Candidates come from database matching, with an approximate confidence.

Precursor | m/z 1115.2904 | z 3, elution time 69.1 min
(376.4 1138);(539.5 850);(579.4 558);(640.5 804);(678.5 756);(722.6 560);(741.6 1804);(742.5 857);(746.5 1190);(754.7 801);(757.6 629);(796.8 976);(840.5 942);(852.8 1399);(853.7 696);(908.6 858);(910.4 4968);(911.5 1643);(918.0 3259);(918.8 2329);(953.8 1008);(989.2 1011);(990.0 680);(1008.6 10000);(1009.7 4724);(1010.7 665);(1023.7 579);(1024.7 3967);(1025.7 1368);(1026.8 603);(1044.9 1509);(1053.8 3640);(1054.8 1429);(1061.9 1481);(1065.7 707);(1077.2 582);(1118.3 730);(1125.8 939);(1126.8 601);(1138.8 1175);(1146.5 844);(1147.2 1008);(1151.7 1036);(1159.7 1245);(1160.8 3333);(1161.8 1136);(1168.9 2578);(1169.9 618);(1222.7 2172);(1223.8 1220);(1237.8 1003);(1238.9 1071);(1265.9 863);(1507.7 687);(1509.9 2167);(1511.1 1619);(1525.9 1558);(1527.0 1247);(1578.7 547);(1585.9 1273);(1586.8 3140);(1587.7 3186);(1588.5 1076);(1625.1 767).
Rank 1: (tmt)-TFTVTEK(tmt)PEVIDASELTP(ox)AVTTYK(tmt)
P(correct): 35%
Lower-ranked matches: (tmt)-TFTVTEK(tmt)P(ox)EVIDASELTPAVTTYK(tmt) (35%)
These differ only in where the modification sits.
Ion assignments under the best match:
mz,ion
910.4,b12 2+
1024.7,y7
1053.8,b15 2+
1160.8,b17 2+
741.6,y4
1525.9,y12
1044.9,b15-H2O 2+
852.8,b11 2+
1025.7,y7 isotope
1527.0,y12 isotope
746.5,b9 2+
376.4,y1
1238.9,y9
1151.7,b17-H2O 2+
989.2,b14 2+
1237.8,a7
840.5,y5
1125.8,y8
1265.9,b7
908.6,b6
742.5,y4 isotope
539.5,y2
640.5,y3
754.7,y12-H2O 2+
678.5,b4
1126.8,y8 isotope
579.4,b3

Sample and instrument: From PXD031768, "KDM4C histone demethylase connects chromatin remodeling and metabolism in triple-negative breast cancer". In terms of species, the sample is from Homo sapiens. The study asks how the histone demethylase KDM4C drives growth of KDM4C-amplified basal/triple-negative breast cancer, linking histone H3 tail clipping by cathepsin L to redox metabolism. Sample conditions: extract: KDM4C chromatin immunoprecipitation (RIME). Protein digestion was performed with trypsin. Instrument = LTQ Orbitrap Velos; fragmentation = CID. MS2 resolution: low (0.5 m/z tolerance).